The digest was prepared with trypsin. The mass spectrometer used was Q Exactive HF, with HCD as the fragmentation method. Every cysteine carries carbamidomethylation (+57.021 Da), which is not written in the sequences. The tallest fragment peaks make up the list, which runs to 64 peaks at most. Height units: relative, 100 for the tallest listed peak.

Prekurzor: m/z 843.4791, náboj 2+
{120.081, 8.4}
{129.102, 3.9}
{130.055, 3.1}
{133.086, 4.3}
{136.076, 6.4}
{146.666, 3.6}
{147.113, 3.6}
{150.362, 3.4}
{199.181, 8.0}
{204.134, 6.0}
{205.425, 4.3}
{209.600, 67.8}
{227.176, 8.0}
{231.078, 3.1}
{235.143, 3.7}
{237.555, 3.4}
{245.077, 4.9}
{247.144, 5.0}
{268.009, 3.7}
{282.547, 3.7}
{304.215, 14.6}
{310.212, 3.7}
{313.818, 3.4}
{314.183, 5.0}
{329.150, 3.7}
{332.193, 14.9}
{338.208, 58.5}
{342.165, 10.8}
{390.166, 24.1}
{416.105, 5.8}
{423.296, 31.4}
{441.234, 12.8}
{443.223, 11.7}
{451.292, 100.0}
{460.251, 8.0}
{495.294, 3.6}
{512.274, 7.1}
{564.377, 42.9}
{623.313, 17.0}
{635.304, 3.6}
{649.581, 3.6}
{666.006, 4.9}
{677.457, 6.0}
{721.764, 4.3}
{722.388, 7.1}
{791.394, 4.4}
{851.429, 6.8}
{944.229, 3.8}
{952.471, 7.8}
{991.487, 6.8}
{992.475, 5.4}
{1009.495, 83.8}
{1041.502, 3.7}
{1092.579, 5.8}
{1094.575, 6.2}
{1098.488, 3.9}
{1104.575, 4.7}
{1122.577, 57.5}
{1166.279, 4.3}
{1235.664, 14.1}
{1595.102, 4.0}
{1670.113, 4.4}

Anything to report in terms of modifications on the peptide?
Yes. Mods: cyclisation to pyroglutamate on the N-terminus.

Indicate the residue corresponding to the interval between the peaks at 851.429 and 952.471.
The residue mass of threonine (T) is 101.048, which matches the gap of 101.042.

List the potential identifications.
* (pyro)-QIILLIGTEVYQQGK: very strong

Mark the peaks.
{"129.102": "y(1)-H2O", "136.076": "immonium Y", "147.113": "y(1)", "199.181": "internal II-CO", "204.134": "y(2)", "227.176": "internal II", "310.212": "a(3)", "314.183": "y(3)-H2O", "332.193": "y(3)", "338.208": "b(3)", "423.296": "a(4)", "443.223": "y(4)-NH3", "451.292": "b(4)", "460.251": "y(4)", "564.377": "b(5)", "623.313": "y(5)", "677.457": "b(6)", "722.388": "y(6)", "851.429": "y(7)", "952.471": "y(8)", "991.487": "y(9)-H2O", "992.475": "y(9)-NH3", "1009.495": "y(9)", "1104.575": "y(10)-H2O", "1122.577": "y(10)", "1235.664": "y(11)"}

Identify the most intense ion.
Assignment for m/z 451.292: b(4), i.e. the first 4 residues (QIIL), charge 1+.

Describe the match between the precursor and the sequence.
The error is +2.2 ppm, given a calculated m/z of 843.4773.